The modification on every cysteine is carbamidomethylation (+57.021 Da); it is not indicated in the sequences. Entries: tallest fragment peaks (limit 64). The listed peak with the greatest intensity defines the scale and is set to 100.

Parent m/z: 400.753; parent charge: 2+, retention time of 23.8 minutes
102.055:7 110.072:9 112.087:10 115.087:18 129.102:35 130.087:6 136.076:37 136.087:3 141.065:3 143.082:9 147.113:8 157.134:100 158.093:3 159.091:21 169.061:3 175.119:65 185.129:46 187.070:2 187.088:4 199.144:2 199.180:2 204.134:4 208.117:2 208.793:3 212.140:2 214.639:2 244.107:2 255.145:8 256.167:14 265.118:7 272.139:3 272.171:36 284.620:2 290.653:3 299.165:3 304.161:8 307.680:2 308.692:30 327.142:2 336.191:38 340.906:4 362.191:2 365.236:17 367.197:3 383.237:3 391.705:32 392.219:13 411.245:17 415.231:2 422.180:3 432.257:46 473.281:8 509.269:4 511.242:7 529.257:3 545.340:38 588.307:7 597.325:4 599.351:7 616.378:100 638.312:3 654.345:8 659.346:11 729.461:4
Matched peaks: y(1) +R (175.119), y(2) +E (304.161), y(3) +K (432.257), y(4) +I (545.340), y(5) +A (616.378), y(5)^2 (308.692), y(6) +L (729.461), y(6)^2 (365.236), b(2) +AL (185.129), b(3) +A (256.167), y(1)-NH3 (158.093), y(3)-NH3 (415.231), y(5)-NH3 (599.351), a(2) (157.134), imm E (102.055), imm R-NH3 (112.087)
Top candidate: ALAIKER
How sure: 99%
Modifications: none
Elemental formula: C35H65N11O10
Monoisotopic mass: 799.4916 Da
Backbone bonds with an ion: 6 of 6
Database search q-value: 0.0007
Protein: Neprilysin (MME, P08473)
Protein positions: 473-479
Observed mass: 799.491 Da

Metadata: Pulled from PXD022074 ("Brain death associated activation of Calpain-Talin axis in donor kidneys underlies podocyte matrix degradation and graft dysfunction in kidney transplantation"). The sample was sourced from Homo sapiens. Sample details: run type: fraction series; material: kidney cortex biopsy, pooled; fraction: gel slice 07. Digestion: trypsin. Instrument used: Q Exactive HF.